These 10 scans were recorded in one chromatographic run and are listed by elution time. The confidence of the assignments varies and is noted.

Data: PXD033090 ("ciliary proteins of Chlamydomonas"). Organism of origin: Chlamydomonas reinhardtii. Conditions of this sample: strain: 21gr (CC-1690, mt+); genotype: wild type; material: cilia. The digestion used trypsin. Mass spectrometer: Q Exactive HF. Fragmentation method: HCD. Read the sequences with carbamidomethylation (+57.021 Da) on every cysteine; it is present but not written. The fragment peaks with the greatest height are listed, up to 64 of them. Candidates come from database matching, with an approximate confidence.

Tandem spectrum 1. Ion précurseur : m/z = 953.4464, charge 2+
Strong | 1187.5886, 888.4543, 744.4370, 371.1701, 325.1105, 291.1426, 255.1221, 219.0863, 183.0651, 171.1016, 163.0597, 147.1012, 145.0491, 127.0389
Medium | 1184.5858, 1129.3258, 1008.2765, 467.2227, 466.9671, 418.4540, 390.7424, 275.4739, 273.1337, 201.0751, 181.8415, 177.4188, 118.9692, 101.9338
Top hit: no confident match
Measured neutral mass: 1904.878 Da

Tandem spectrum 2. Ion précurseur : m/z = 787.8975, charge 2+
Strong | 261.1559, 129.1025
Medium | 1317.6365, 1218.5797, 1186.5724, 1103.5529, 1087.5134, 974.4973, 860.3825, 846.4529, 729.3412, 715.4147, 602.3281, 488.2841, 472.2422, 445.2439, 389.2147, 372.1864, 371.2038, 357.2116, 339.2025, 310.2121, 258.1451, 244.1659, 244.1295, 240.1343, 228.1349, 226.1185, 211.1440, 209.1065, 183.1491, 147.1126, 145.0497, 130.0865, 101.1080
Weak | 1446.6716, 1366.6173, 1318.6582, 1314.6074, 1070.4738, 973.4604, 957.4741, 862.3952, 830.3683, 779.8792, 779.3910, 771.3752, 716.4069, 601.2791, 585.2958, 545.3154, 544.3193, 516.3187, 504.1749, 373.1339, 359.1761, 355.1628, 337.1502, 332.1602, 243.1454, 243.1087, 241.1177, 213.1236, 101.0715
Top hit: KRSAHMDFNFPPK
Probability: 60%
Measured neutral mass: 1573.780 Da
Labelled peaks: a1 = 101.1080 | y1-H2O = 129.1025 | y1-NH3 = 130.0865 | y1 = 147.1126 | y2 = 244.1659 | y4 = 488.2841 | y5-NH3 = 585.2958 | y5 = 602.3281 | parent-NH3^2 = 779.3910 | b8 = 973.4604 | b9-NH3 = 1070.4738 | b9 = 1087.5134 | b11-NH3 = 1314.6074 | y12 = 1446.6716

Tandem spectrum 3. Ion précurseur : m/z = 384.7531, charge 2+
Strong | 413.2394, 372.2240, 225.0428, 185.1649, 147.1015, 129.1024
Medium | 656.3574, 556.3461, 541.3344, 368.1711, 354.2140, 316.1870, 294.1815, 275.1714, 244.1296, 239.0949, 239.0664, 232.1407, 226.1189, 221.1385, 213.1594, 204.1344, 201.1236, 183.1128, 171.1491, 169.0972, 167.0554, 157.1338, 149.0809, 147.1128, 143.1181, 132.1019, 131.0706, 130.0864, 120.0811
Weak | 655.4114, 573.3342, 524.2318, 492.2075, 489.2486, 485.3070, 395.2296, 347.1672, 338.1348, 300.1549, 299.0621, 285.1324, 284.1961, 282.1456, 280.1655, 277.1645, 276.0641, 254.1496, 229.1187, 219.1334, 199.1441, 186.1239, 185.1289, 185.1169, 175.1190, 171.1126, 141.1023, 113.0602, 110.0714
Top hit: LVAPLQK
Probability: 60%
Other candidates: LVALPQK [10%]
Measured neutral mass: 767.492 Da
Labelled peaks under the best match: y1-H2O = 129.1024 | y1-NH3 = 130.0864 | y1 = 147.1128 | a2 = 185.1649 | b2 = 213.1594 | y2 = 275.1714 | b3 = 284.1961 | y4 = 485.3070 | y5 = 556.3461 | y6 = 655.4114

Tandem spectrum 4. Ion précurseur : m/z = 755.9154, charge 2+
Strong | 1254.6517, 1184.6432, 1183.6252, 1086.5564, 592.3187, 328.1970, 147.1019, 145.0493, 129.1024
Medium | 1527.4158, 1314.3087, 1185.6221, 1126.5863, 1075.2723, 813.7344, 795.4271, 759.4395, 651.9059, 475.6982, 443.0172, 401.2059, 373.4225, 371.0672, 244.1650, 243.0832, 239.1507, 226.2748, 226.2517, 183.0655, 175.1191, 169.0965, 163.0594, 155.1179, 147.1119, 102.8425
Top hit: KQAPPTETEILQR
Probability: 80%
Measured neutral mass: 1509.816 Da
Labelled peaks: y1 = 175.1191 | b2-H2O = 239.1507 | b3 = 328.1970 | y10^2 = 592.3187 | y6 = 759.4395 | y10 = 1183.6252 | y11 = 1254.6517

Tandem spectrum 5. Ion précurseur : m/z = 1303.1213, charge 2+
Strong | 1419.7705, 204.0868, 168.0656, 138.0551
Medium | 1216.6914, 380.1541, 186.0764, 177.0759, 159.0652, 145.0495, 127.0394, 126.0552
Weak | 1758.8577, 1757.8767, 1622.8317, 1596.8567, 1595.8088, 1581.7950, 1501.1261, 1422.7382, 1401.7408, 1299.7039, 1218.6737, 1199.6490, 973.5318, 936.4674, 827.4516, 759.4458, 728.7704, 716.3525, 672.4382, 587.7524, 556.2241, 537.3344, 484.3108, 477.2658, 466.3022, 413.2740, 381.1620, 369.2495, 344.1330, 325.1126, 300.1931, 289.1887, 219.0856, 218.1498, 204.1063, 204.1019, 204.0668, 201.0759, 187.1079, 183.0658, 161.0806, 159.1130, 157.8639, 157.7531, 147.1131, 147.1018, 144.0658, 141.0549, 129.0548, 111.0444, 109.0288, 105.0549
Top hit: unidentified
Measured neutral mass: 2604.228 Da

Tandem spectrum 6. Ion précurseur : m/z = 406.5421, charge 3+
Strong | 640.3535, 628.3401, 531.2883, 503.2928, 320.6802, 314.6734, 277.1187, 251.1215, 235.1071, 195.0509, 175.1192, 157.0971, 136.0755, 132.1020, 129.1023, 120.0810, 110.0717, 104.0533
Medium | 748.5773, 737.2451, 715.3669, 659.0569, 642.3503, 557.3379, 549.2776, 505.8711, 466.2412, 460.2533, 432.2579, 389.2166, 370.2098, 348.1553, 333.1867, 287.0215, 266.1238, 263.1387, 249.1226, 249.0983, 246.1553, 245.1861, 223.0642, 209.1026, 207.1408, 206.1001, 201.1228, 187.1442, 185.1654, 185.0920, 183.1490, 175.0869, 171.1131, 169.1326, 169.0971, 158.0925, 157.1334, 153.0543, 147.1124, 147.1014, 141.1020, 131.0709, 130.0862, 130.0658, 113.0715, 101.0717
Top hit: MFEAVHAVTGR
Probability: 90%
Formula: C53H84N16O15S
Precursor mass error: +1.8 ppm
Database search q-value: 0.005
Measured neutral mass: 1216.604 Da
Residues whose order the peaks leave open: M1-A4, T9-G10
Labelled peaks: imm(M) = 104.0533 | imm(H) = 110.0717 | imm(F) = 120.0810 | y1-NH3 = 158.0925 | y1 = 175.1192 | a2 = 251.1215 | y6^2 = 320.6802 | y3 = 333.1867 | internal FEA = 348.1553 | y7^2 = 370.2098 | y4 = 432.2579 | y5 = 503.2928 | y6 = 640.3535

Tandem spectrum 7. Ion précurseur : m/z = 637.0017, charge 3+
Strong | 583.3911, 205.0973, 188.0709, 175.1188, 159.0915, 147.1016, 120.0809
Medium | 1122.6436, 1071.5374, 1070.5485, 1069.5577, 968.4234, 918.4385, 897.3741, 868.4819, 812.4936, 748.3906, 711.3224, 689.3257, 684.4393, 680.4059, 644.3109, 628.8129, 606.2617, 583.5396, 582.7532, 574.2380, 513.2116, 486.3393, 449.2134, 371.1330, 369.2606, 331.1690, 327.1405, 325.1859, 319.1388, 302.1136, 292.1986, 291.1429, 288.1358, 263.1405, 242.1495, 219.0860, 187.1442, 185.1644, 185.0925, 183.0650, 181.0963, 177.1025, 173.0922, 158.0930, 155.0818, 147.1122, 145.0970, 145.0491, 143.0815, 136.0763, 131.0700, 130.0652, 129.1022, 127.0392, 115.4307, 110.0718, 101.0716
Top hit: VEHM[Oxidation]PESVATQTPIVVR
Probability: 85%
Formula: C82H137N23O27S
Precursor mass error: +3.0 ppm
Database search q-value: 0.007
Measured neutral mass: 1907.983 Da
Residues whose order the peaks leave open: V1-M4, P5-T10, I14-V16
Labelled peaks: imm(Q) = 101.0716 | imm(H) = 110.0718 | y1-NH3 = 158.0930 | y1 = 175.1188 | y5^2 = 292.1986 | b4-CH4SO = 449.2134 | y4 = 486.3393 | b4 = 513.2116 | y5 = 583.3911 | y6 = 684.4393 | y7 = 812.4936

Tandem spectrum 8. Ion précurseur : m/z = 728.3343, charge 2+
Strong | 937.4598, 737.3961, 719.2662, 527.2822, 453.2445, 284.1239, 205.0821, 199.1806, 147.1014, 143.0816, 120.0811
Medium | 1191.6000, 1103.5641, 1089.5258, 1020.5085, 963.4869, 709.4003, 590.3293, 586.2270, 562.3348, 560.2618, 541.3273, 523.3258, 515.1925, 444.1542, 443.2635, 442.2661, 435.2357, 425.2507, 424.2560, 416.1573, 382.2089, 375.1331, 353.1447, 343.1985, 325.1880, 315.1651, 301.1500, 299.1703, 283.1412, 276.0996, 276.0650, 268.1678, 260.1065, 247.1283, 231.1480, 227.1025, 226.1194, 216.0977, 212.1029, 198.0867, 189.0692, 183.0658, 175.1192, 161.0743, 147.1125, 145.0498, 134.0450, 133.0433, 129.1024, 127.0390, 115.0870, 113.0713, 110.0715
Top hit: unidentified
Measured neutral mass: 1454.654 Da

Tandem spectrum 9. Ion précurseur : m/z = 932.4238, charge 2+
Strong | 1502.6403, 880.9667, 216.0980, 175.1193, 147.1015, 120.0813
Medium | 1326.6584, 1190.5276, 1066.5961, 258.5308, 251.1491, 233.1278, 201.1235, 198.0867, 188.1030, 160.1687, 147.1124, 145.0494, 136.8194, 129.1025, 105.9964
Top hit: not identified
Measured neutral mass: 1862.833 Da

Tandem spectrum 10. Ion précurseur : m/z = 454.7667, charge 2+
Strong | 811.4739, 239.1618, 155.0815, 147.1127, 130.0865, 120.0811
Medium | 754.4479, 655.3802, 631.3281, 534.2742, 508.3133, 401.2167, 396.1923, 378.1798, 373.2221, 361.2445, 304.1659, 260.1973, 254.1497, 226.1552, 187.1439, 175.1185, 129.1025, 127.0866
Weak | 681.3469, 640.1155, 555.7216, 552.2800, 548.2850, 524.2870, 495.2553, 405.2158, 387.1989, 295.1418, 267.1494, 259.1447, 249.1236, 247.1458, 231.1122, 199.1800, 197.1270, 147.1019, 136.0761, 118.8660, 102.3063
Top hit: no confident match
Measured neutral mass: 907.519 Da